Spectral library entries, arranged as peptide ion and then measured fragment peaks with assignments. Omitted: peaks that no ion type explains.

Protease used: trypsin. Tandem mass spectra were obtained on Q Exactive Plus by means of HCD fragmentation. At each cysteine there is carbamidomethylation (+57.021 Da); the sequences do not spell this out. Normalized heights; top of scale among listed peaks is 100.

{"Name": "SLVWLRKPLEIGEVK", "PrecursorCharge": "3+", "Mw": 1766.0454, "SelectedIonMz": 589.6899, "ms2": [[173.1277, 100, "a2"], [201.1225, 57, "b2"], [734.4349, 57, "y12^2"], [783.9684, 48, "y13^2"], [129.1018, 39, "y1-H2O"], [246.1800, 28, "y2"], [147.1122, 26, "y1"], [641.3968, 18, "y11^2"], [130.0858, 16, "y1-NH3"], [159.0908, 13, "imm. W"], [432.2454, 13, "y4"], [545.3286, 10, "y5"], [674.3696, 9, "y6"], [522.9825, 9, "y13^3"], [300.1917, 7, "b3"], [883.5464, 7, "b7"], [584.3662, 6, "WLRK internal"], [286.1564, 5, "VW internal"], [725.9315, 5, "y12-H2O^2 13C"], [143.1173, 5, "IG-CO internal"], [584.8536, 4, "y10^2"], [171.1121, 4, "IG internal"], [187.0711, 4, "GE internal"], [787.4606, 4, "y7"], [300.1564, 4, "EIG internal"], [725.4327, 3, "y12-H2O^2"], [486.2711, 3, "b4"]]}
Reliability: 99%

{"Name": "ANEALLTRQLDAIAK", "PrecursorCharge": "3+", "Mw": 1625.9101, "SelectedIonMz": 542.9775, "ms2": [[218.1492, 100, "y2"], [621.3804, 88, "y11^2"], [186.0868, 83, "b2"], [147.1124, 75, "y1"], [656.8987, 74, "y12^2"], [564.8389, 73, "y10^2"], [129.1020, 69, "y1-H2O"], [169.0602, 61, "b2-NH3"], [721.4197, 56, "y13^2"], [298.1024, 51, "b3-NH3"], [130.0859, 37, "y1-NH3"], [402.2697, 36, "y4"], [369.1394, 35, "b4-NH3"], [508.2963, 33, "y9^2"], [315.1289, 30, "b3"], [200.1386, 21, "y2-H2O"], [158.0918, 16, "a2"], [778.4409, 14, "y14^2"], [244.0924, 14, "NE internal"], [157.1332, 12, "AL-CO internal"], [185.1277, 12, "AL internal"], [517.2958, 12, "y5"], [331.2336, 11, "y3"], [201.1227, 11, "y2-NH3"], [201.0863, 10, "EA internal"], [712.4161, 9, "y13-H2O^2"], [216.0973, 8, "NE-CO internal"], [869.4775, 7, "b8"], [1015.5883, 7, "y9"], [226.0812, 7, "NE-H2O internal"], [769.9275, 6, "y14-NH3^2"]]}
Reliability: 99%

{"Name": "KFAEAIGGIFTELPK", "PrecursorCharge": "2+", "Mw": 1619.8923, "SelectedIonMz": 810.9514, "ms2": [[244.1636, 100, "y2"], [129.1013, 86, "y1-H2O"], [961.5276, 40, "y9"], [226.1530, 20, "y2-H2O"], [147.1116, 20, "y1"], [660.3666, 19, "b6"], [120.0800, 19, "imm. F"], [1074.6115, 18, "y10"], [1345.7277, 17, "y13"], [887.4917, 16, "b9"], [1145.6492, 16, "y11"], [357.2468, 15, "y3"], [1264.6486, 14, "b12"], [547.2835, 13, "b5"], [1377.7335, 13, "b13"], [734.4034, 10, "y6"], [276.1689, 10, "b2"], [347.2047, 9, "b3"], [476.2474, 9, "b4"], [632.3732, 9, "a6"], [904.5069, 8, "y8"], [419.1880, 8, "FAEA internal"], [700.3605, 8, "b7-NH3"], [1274.6913, 8, "y12"], [1492.7946, 8, "y14"], [272.1219, 8, "AEA internal"], [458.2364, 7, "b4-H2O"], [1034.5598, 7, "b10"], [219.1111, 7, "FA internal"], [774.4091, 7, "b8"], [130.0853, 6, "y1-NH3"], [519.2900, 6, "a5"], [258.1595, 6, "b2-H2O"], [348.1536, 6, "FAE internal"], [587.3408, 6, "y5"], [486.2904, 5, "y4"], [329.1946, 5, "b3-H2O"], [201.0854, 5, "AE internal"], [802.4345, 5, "precursor-NH3^2"], [529.2734, 5, "b5-H2O"], [642.3571, 5, "b6-H2O"], [385.2052, 5, "AEAI internal"], [717.3895, 4, "b7"], [530.2605, 4, "b5-NH3"], [559.3040, 4, "b11-H2O^2"], [319.2107, 4, "a3"], [259.1414, 4, "b2-NH3"], [448.2530, 4, "a4"], [1246.6388, 4, "b12-H2O"], [491.2472, 4, "IFTE internal"], [1135.6077, 3, "b11"], [248.1752, 3, "a2"], [1117.5919, 3, "b11-H2O"]]}
Reliability: 99%